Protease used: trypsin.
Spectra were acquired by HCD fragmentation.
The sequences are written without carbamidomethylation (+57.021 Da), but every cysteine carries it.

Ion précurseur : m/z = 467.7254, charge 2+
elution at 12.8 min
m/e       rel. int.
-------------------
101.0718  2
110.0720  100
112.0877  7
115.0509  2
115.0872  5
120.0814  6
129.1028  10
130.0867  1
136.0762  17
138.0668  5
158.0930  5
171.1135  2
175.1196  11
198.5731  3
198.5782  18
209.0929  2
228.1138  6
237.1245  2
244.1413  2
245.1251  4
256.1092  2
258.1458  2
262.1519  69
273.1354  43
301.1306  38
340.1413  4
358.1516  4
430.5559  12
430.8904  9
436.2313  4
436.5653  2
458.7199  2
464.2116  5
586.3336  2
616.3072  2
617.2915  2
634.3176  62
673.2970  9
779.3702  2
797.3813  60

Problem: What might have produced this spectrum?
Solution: HYGLSDSR
How sure: 0.99

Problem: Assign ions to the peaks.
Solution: 110.0720 immonium H; 112.0877 immonium R-NH3; 136.0762 immonium Y; 158.0930 y1-NH3; 171.1135 int. GL; 175.1196 y1; 244.1413 y2-H2O; 245.1251 y2-NH3; 258.1458 int. GLS; 262.1519 y2; 273.1354 a2; 301.1306 b2; 340.1413 b3-H2O; 358.1516 b3; 458.7199 precursor-H2O++; 464.2116 y4; 616.3072 y6-H2O; 617.2915 y6-NH3; 634.3176 y6; 673.2970 b6; 779.3702 y7-H2O; 797.3813 y7

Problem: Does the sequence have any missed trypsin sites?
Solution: No missed cleavages.

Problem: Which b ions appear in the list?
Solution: b2, b3 and b6.

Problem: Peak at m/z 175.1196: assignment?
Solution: At m/z 175.1196: y1, corresponding to the last residue (R), charge 1+.